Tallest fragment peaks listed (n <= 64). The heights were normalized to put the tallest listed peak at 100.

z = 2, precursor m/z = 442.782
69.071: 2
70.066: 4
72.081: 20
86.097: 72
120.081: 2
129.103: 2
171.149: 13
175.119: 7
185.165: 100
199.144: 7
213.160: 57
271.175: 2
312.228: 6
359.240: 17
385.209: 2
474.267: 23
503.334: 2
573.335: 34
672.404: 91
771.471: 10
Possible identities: {"IVVVDAIR": "99%"}
Modified residues: none
Elemental formula: C40H73N11O11
Calculated monoisotopic mass: 883.5491 Da
Intensity explained: 98%
From protein: Coatomer subunit gamma (At4g34450, Q0WW26)
Protein's organism: Arabidopsis thaliana
Residues the ladder does not order: A6-I7
Explained peaks:
69.071: 2 [?]
70.066: 4 [?]
72.081: 20 [immonium V]
86.097: 72 [immonium L/I]
120.081: 2 [?]
129.103: 2 [?]
171.149: 13 [VV-CO internal]
175.119: 7 [y1+]
185.165: 100 [a2+]
199.144: 7 [VV internal]
213.160: 57 [b2+]
271.175: 2 [y2-NH3+]
312.228: 6 [b3+]
359.240: 17 [y3+]
385.209: 2 [VVDA internal]
474.267: 23 [y4+]
503.334: 2 [?]
573.335: 34 [y5+]
672.404: 91 [y6+]
771.471: 10 [y7+]

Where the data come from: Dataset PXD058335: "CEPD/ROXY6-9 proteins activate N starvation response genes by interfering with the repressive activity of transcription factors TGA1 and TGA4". Organism(s): Arabidopsis thaliana. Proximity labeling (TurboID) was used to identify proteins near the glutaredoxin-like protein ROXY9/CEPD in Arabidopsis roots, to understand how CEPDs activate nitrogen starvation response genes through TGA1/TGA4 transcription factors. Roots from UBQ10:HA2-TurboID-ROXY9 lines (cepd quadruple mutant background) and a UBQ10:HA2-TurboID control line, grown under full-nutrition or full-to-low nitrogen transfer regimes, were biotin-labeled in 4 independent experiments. Experimental condition: strain: Col-0; material: root; treatment: biotin 150 µM, 1 h; extract: streptavidin pull-down of biotinylated proteins. Peptides were produced with trypsin as the protease. The measurements were made on Q Exactive HF. Charge deconvolution was applied to those fragments whose charge was readable.